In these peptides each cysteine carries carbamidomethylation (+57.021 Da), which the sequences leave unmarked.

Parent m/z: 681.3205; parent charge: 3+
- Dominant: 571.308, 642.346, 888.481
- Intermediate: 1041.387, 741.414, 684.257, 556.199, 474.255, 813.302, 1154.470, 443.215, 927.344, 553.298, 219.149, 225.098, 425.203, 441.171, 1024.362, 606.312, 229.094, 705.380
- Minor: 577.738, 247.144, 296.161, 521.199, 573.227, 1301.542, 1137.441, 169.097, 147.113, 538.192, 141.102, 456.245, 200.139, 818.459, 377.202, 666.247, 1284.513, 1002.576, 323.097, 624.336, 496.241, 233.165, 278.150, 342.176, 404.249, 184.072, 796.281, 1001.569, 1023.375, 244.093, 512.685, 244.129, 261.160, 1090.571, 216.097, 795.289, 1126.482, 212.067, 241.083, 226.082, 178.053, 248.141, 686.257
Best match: HSSEDQENNLFVAPPTEK - very high
Modified residues: none | Chemical formula: C87H132N24O33 | Calculated monoisotopic mass: 2040.9389 Da | Intensity explained: 89% | Bond coverage: 14 of 17 | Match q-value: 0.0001 | Observed mass: 2040.940 Da | Order taken from the database: H1-S2, S3-E4, T16-E17
Marked peaks:
y1 147.113
y3 377.202
y4 474.255
y5 571.308
y6 642.346
y7 741.414
y8 888.481
y9 1001.569
b2 225.098
b4 441.171
b5 556.199
b6 684.257
b7 813.302
b8 927.344
b9 1041.387
b9^2 521.199
b10 1154.470
b10^2 577.738
b11 1301.542
y4-H2O 456.245
y5-H2O 553.298
y6-H2O 624.336
b5-H2O 538.192
b6-H2O 666.247
b7-H2O 795.289
b7-NH3 796.281
b9-H2O 1023.375
b9-NH3 1024.362
b9-NH3^2 512.685
b10-NH3 1137.441
b11-NH3 1284.513
a10 1126.482
internal-AP-CO 141.102
internal-AP 169.097
internal-DQ-CO 216.097
internal-FV-CO 219.149
internal-NN 229.094
internal-LF-CO 233.165
internal-DQ 244.093
internal-FV 247.144
internal-LF 261.160
internal-PPT-H2O 278.150
internal-PPT 296.161
internal-NNL 342.176
internal-PPTE 425.203
y9+i 1002.576

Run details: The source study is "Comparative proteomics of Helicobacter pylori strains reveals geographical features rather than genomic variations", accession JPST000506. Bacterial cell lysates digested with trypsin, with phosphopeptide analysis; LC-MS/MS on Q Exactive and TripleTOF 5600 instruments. Recorded for this sample: organism: Helicobacter pylori. Digestion enzyme: trypsin.